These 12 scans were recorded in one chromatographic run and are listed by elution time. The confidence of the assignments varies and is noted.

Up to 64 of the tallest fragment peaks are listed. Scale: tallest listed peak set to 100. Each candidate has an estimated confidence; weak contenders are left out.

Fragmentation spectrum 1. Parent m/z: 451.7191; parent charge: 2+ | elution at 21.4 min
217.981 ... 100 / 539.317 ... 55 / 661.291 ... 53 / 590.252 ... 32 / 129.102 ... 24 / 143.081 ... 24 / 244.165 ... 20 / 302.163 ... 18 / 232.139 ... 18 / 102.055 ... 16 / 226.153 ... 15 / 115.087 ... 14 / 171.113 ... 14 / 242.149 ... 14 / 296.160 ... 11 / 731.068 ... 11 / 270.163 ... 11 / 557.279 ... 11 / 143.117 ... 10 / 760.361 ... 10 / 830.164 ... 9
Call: AAVAGE(cam)DGR
Reliability: toss-up
Alternatives: AAVAGED(cam)GR, long shot
Positional isomers that this scan does not fully resolve.
Fragment ions under the best match: 115.09 a2, 143.08 b2, 232.14 y2, 242.15 b3, 590.25 y5, 661.29 y6, 760.36 y7

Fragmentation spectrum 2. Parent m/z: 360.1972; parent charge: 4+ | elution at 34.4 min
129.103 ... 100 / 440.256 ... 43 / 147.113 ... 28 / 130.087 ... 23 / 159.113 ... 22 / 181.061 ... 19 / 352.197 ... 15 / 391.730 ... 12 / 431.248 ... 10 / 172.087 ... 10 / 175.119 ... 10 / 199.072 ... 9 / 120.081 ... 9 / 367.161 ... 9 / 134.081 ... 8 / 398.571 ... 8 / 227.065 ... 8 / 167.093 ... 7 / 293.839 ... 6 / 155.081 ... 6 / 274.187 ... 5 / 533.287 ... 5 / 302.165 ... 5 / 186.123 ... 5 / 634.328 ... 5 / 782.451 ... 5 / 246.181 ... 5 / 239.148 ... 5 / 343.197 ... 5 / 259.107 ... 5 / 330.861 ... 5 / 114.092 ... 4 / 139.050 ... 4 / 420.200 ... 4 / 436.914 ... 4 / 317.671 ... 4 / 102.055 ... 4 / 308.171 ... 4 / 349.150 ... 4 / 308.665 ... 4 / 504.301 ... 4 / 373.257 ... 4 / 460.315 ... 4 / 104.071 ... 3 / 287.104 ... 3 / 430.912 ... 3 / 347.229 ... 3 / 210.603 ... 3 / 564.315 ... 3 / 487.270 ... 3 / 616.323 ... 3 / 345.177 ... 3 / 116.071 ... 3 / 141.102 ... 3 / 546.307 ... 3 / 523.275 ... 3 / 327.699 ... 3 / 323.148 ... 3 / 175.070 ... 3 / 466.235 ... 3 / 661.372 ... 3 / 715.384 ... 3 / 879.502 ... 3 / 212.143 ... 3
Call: EDSVKPGAH(cam)LTVK
Reliability: very likely
Fragment ions: 102.06 a1, 129.10 y1-18, 130.09 y1-17, 147.11 y1, 227.07 b2-18, 246.18 y2, 293.84 y8(3+), 323.15 internal GAH(cam), 327.70 y5(2+), 347.23 y3, 391.73 y7(2+), 398.57 y11(3+), 420.20 internal PGAH(cam), 431.25 y8-18(2+), 436.91 y12(3+), 440.26 y8(2+), 460.32 y4, 504.30 y9(2+), 634.33 internal PGAH(cam)LT, 782.45 y7, 879.50 y8

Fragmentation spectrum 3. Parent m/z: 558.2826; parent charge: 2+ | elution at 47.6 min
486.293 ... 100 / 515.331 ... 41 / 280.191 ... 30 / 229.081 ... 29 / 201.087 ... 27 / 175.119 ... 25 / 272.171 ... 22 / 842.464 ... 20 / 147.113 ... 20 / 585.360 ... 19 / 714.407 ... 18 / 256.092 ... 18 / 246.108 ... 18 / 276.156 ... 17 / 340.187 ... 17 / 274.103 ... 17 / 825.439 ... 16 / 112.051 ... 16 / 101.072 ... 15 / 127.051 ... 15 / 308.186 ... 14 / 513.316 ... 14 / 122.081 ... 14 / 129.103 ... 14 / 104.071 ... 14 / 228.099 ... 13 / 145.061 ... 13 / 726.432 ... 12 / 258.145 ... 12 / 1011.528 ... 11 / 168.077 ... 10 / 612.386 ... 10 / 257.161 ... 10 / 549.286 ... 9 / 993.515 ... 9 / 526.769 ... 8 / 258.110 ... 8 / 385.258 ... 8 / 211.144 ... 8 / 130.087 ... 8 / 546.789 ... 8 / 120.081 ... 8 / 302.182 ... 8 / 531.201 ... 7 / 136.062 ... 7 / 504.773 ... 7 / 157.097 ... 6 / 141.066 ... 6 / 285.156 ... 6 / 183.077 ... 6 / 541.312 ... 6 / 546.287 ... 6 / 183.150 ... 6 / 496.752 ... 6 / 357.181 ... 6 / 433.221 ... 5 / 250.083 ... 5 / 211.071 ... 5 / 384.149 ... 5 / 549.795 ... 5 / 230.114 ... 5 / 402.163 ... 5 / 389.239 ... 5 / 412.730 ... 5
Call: (cam)-DTQEVPLEK
Reliability: likely
Alternatives: D(cam)TQEVPLEK, long shot
Positional isomers that this scan does not fully resolve.
Fragment ions under the best match: 101.07 immonium Q, 129.10 y1-18, 130.09 y1-17, 145.06 a1, 147.11 y1, 246.11 a2, 256.09 b2-18, 258.15 y2-18, 274.10 b2, 276.16 y2, 340.19 internal PLE, 384.15 b3-18, 389.24 y3, 402.16 b3, 412.73 y7-18(2+), 486.29 y4, 531.20 b4, 585.36 y5, 714.41 y6, 825.44 y7-17, 842.46 y7

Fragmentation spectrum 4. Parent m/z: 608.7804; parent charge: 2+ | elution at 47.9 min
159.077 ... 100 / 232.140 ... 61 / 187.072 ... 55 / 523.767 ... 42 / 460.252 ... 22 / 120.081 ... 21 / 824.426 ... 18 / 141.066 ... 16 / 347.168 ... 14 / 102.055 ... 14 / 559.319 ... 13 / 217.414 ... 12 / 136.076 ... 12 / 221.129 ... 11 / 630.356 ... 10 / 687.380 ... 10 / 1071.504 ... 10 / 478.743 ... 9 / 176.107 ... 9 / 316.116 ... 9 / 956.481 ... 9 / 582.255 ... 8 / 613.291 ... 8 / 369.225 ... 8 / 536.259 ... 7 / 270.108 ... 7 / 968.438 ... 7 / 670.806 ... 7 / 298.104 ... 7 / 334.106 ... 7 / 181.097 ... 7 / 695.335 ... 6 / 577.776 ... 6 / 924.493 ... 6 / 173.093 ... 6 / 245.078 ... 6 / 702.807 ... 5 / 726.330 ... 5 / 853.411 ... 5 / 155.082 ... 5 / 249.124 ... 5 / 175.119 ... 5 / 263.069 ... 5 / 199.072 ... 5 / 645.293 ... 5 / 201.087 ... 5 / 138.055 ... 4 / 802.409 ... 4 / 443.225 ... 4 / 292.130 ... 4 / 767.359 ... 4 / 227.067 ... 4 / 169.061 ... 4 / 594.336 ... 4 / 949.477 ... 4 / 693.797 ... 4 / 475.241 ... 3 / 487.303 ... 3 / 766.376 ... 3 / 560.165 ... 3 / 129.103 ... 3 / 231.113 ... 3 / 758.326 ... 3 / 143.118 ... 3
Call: FTDSAIAM(diox)NSK
Reliability: toss-up
Fragment ions: 120.08 immonium F, 129.10 y1-18, 221.13 a2, 231.11 b2-18, 249.12 b2, 582.26 y5, 695.34 y6, 766.38 y7, 853.41 y8, 968.44 y9

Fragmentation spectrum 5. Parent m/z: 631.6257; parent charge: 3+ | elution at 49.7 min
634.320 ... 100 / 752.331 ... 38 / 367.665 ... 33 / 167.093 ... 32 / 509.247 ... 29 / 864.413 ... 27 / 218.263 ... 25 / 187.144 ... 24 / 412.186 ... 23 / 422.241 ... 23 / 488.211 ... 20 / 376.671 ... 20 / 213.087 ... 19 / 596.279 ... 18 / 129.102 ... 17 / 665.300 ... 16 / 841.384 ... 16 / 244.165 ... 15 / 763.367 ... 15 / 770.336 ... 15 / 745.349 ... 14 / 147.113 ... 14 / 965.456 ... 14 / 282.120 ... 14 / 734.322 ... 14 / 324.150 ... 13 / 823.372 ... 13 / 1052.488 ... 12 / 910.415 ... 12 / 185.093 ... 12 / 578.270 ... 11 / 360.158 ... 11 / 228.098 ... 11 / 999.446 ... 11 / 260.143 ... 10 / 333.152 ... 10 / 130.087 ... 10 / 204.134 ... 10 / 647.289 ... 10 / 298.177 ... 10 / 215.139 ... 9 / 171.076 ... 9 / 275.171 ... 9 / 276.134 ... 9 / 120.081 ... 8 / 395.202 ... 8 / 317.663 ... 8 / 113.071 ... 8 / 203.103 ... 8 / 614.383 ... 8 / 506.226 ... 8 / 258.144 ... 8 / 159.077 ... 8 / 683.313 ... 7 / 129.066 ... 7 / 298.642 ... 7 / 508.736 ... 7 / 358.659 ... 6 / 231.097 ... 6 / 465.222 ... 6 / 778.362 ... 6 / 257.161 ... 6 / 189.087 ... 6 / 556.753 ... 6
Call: H(cam)SLNSSSASTTEPDFQK
Reliability: toss-up
Alternatives: (cam)-HSLNSSSASTTEPDFQK, long shot
Positional isomers that this scan does not fully resolve.
Fragment ions under the best match: 120.08 immonium F, 129.10 y1-18, 130.09 y1-17, 147.11 y1, 159.08 internal SA, 167.09 a1, 171.08 internal ST-18, 185.09 internal PD-28, 189.09 internal ST, 203.10 internal TT, 213.09 internal PD, 231.10 internal TE, 257.16 y2-18, 258.14 y2-17, 275.17 y2, 276.13 internal FQ, 282.12 b2, 298.64 b5(2+), 317.66 y5(2+), 333.15 b6-18(2+), 360.16 internal PDF, 376.67 b7-18(2+), 395.20 b3, 412.19 b8-18(2+), 422.24 y3, 488.21 internal PDFQ, 506.23 b10-18(2+), 509.25 b4, 556.75 b11-18(2+), 578.27 b5-18, 596.28 b5, 634.32 y5, 665.30 b6-18, 683.31 b6, 745.35 y6-18, 752.33 b7-18, 763.37 y6, 770.34 b7, 823.37 b8-18, 841.38 b8, 864.41 y7, 910.42 b9-18, 965.46 y8, 1052.49 y9

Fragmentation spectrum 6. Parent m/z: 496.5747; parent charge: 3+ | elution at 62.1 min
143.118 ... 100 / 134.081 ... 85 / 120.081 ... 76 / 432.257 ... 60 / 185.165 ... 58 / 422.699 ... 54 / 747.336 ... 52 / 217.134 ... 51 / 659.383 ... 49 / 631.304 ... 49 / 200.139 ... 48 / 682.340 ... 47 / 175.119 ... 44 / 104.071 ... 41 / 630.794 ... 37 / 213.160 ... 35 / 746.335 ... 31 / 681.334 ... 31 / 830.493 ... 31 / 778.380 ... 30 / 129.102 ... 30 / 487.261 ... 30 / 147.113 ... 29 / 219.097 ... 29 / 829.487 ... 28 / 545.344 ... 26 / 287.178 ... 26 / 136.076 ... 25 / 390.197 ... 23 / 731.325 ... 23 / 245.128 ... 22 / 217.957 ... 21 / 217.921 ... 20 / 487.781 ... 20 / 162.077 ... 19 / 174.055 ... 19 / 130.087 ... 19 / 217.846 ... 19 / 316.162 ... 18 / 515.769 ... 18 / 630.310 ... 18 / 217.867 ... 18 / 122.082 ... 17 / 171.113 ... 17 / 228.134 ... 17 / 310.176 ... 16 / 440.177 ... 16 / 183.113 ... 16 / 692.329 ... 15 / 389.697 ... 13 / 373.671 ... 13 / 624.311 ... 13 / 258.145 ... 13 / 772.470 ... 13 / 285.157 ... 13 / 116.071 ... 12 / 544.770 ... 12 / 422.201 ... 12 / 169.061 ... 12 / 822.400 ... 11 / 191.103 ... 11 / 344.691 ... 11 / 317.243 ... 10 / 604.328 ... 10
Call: NLD(cam)DGIDDERLR
Reliability: long shot
Alternatives: NLDDGID(cam)DERLR, long shot
Positional isomers that this scan does not fully resolve.
Fragment ions under the best match: 175.12 y1, 200.14 a2, 228.13 b2, 287.18 y4(2+), 344.69 y5(2+), 487.26 y8(2+), 544.77 y9(2+), 630.79 y10(2+)

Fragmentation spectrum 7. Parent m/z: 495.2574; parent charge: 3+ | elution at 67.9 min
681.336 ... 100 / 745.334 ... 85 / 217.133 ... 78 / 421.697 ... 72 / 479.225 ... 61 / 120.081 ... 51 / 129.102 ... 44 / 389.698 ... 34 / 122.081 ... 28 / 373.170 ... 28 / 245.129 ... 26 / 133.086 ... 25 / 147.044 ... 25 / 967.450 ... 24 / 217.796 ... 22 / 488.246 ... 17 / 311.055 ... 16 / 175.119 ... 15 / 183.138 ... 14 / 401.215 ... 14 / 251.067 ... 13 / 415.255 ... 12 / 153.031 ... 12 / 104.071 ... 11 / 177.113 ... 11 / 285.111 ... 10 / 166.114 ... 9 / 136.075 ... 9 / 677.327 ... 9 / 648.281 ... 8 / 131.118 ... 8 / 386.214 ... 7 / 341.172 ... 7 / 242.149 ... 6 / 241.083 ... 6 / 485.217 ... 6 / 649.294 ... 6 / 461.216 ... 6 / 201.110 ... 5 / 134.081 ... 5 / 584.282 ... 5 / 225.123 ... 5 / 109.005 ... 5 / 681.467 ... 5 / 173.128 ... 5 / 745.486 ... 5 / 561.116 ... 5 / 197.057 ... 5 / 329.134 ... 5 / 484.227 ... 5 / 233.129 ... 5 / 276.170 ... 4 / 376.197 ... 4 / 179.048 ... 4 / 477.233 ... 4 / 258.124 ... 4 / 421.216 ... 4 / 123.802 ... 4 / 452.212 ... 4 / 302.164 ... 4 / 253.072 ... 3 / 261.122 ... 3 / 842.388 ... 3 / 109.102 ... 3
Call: IQFKPD(-h2o)DGISPER
Reliability: long shot
Alternatives: IQFKPDD(-h2o)GISPER, long shot
Positional isomers that this scan does not fully resolve.
Fragment ions under the best match: 120.08 immonium F, 175.12 y1, 201.11 y3(2+), 225.12 b2-17, 242.15 b2, 401.22 y3, 484.23 y9(2+), 488.25 y4, 677.33 y12-17(2+), 967.45 y9

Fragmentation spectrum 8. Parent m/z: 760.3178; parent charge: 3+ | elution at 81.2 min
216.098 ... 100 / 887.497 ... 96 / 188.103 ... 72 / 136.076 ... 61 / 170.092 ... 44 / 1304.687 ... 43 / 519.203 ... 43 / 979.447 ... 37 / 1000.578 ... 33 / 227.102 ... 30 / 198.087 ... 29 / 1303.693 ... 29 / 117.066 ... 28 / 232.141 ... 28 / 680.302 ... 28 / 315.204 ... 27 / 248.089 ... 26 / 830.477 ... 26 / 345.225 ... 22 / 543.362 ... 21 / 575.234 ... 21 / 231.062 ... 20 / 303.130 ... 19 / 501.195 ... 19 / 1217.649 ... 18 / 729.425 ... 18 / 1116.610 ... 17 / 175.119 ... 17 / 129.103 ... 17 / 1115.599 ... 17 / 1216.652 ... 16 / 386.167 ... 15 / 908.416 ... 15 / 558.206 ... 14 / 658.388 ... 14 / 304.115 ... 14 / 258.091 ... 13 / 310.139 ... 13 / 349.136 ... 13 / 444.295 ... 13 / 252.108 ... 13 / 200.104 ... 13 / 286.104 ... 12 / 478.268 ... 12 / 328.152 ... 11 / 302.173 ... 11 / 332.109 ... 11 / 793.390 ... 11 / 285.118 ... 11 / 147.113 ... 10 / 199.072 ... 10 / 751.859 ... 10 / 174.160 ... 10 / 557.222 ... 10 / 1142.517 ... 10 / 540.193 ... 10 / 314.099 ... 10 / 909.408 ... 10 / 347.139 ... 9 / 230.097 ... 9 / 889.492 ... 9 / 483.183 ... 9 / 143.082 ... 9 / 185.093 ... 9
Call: GH(cam)LDAELDAYM(ox)AQTDPETND
Reliability: long shot
Fragment ions: 136.08 immonium Y, 231.06 y2-17, 248.09 y2, 252.11 b2, 310.14 internal PET-18, 328.15 internal PET, 332.11 y3-17, 347.14 internal M(ox)AQ, 349.14 y3, 557.22 y5-18, 558.21 y5-17, 575.23 y5, 680.30 b6, 793.39 b7, 908.42 b8, 979.45 b9, 1142.52 b10

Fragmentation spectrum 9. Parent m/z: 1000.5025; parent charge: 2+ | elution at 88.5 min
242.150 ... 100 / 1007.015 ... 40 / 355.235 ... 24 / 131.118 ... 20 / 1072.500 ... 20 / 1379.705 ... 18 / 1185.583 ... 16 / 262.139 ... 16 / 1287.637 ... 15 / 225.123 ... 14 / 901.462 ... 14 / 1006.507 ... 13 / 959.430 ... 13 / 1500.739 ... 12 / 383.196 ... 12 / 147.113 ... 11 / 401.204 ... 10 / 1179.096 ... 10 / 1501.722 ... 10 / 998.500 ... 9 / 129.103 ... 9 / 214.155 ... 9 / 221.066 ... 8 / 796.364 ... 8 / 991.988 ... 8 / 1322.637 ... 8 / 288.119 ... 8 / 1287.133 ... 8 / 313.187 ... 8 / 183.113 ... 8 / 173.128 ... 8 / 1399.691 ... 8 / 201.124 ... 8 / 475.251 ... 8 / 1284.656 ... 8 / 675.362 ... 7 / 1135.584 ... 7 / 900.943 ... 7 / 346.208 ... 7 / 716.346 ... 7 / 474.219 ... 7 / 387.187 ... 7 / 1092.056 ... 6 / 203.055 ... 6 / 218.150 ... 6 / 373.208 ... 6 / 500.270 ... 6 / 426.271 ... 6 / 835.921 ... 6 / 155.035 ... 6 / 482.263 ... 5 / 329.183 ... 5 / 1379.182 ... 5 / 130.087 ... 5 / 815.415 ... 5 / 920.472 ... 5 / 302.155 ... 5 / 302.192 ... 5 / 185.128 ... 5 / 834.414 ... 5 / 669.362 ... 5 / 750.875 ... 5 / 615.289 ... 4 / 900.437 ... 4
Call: VTEGLTDVILYH(cam)QPDDK
Reliability: likely
Fragment ions: 129.10 y1-18, 130.09 y1-17, 147.11 y1, 173.13 a2, 183.11 b2-18, 201.12 b2, 262.14 y2, 288.12 internal TEG, 387.19 b4, 401.20 internal TEGL, 474.22 y4, 482.26 b5-18, 500.27 b5, 716.35 b7, 750.88 y12(2+), 796.36 y6, 815.42 b8, 835.92 y14(2+), 900.44 y15(2+), 900.94 y15(2+) iso1, 959.43 y7, 991.99 prec-17(2+), 1072.50 y8, 1185.58 y9, 1284.66 y10, 1399.69 y11, 1500.74 y12

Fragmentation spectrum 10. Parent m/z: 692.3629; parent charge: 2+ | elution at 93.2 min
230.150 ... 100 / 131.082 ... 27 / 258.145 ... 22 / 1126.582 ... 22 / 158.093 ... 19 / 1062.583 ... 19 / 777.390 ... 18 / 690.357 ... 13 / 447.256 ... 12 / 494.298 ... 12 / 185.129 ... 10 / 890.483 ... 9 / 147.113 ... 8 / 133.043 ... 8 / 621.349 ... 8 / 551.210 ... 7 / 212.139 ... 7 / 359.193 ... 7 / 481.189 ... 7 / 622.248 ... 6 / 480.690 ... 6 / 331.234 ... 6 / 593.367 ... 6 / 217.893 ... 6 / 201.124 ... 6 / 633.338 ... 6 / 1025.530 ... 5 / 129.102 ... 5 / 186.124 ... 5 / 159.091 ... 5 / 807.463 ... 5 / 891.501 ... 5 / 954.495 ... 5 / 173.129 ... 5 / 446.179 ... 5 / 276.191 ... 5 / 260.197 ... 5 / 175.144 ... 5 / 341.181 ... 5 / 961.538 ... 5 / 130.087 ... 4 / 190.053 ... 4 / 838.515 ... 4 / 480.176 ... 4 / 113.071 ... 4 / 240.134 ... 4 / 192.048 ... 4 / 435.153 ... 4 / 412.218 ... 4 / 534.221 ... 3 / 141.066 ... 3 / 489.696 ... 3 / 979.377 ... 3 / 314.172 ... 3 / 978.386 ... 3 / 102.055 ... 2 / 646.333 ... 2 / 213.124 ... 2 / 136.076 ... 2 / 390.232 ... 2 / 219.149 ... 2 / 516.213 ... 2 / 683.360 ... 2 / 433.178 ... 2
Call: (cam)-TVTAM(ox)DVVYALK
Reliability: likely
Fragment ions: 129.10 y1-18, 130.09 y1-17, 131.08 a1, 136.08 immonium Y, 147.11 y1, 173.13 internal VT-28, 185.13 internal AL, 201.12 internal VT, 230.15 a2, 240.13 b2-18, 258.15 b2, 260.20 y2, 314.17 internal DVV, 331.23 y3, 341.18 b3-18, 359.19 b3, 412.22 b4-18, 433.18 internal AM(ox)DV, 435.15 internal TAM(ox)D, 494.30 y4, 593.37 y5, 683.36 prec-18(2+), 807.46 y7, 954.50 y8, 961.54 y9-64, 1025.53 y9, 1062.58 y10-64, 1126.58 y10

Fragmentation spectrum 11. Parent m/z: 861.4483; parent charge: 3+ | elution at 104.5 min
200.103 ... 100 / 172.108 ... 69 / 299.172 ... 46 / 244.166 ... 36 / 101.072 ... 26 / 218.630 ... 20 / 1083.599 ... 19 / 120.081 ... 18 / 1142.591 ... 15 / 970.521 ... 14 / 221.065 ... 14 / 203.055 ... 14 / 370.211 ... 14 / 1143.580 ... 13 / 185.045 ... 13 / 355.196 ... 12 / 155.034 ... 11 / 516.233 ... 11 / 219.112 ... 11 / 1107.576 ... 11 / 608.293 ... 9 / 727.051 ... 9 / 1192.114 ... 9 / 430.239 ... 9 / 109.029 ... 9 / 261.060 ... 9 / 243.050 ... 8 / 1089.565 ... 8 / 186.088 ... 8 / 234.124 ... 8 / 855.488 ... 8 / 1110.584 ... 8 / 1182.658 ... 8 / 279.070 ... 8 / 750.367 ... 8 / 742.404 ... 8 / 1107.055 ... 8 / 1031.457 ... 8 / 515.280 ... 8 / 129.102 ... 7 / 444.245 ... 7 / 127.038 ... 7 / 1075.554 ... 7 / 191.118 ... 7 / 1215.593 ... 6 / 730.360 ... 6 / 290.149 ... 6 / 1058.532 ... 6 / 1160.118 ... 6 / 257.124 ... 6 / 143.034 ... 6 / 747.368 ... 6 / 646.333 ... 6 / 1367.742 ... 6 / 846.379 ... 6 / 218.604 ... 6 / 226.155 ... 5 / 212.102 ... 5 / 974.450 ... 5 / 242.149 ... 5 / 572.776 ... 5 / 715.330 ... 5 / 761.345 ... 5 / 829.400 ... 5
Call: (cam)-AAVAGEDGRM(ox)IAGQVLDINLAAEPK
Reliability: likely
Fragment ions: 101.07 a1, 129.10 y1-18, 172.11 a2, 186.09 internal GQ, 200.10 b2, 226.16 y2-18, 242.15 internal AVA, 244.17 y2, 257.12 internal AGQ, 299.17 b3, 355.20 y3-18, 370.21 b4, 444.25 y4, 515.28 y5, 516.23 b10(2+), 572.78 b11(2+), 608.29 b12(2+), 742.40 y7, 750.37 b15(2+), 855.49 y8, 970.52 y9, 1031.46 b10, 1083.60 y10, 1107.06 y21(2+), 1110.58 y22-64(2+), 1142.59 y22(2+), 1160.12 y23-64(2+), 1182.66 y11, 1192.11 y23(2+), 1215.59 b12, 1367.74 y13

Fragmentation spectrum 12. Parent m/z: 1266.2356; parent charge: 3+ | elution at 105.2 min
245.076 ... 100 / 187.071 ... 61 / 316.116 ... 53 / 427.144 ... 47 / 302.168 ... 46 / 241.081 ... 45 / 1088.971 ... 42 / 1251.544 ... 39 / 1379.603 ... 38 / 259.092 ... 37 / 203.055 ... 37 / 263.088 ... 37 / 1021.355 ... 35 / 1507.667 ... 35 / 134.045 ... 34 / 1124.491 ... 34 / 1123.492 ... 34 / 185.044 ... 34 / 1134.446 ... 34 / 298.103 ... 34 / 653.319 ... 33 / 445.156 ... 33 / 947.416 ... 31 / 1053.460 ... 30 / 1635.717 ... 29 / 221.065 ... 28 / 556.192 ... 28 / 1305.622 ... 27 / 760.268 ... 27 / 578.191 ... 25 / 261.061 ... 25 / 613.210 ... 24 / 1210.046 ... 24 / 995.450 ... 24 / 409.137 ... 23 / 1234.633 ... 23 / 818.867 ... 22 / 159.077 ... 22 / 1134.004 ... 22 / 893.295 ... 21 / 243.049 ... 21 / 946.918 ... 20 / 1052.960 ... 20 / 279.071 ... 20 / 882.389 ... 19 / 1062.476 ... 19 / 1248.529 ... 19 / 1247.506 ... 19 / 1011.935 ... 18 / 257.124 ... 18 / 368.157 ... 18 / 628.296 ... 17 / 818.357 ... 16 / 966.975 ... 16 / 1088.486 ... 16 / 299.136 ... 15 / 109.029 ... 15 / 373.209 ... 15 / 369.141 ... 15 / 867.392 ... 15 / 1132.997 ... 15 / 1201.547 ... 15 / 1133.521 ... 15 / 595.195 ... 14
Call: AAC(cam)EQLH(cam)QQQQQQQEETAAATLLLQGEEEGEED
Reliability: toss-up
Alternatives: AAC(cam)E(cam)QLHQQQQQQQEETAAATLLLQGEEEGEED, long shot
Positional isomers that this scan does not fully resolve.
Fragment ions under the best match: 134.05 y1, 159.08 internal GE-28, 187.07 internal GE, 241.08 internal EE-18, 245.08 y2-18, 257.12 internal QQ, 259.09 internal EE, 263.09 y2, 298.10 internal GEE-18, 316.12 internal GEE, 445.16 internal GEEE, 578.19 y5, 818.36 b13(2+), 867.39 b7, 882.39 b14(2+), 893.30 y8, 946.92 b15(2+), 947.42 b15(2+) iso1, 995.45 b8, 1021.36 y9, 1052.96 b17-18(2+), 1053.46 b17-17(2+), 1088.49 b18-18(2+), 1088.97 b18-17(2+), 1123.49 b9, 1124.49 b19-17(2+), 1133.00 b19(2+), 1134.45 y10, 1210.05 b21-18(2+), 1247.51 y11, 1251.54 b10, 1379.60 b11, 1507.67 b12, 1635.72 b13

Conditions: Sample from Homo sapiens. Sample details: material: induced regulatory CD4+ T cells; treatment: UV crosslinking; extract: oligo-dT RNA interactome capture eluate, RNase treated. Protease used: trypsin. The fragmentation method was HCD, and the measurements were made on Q Exactive HF.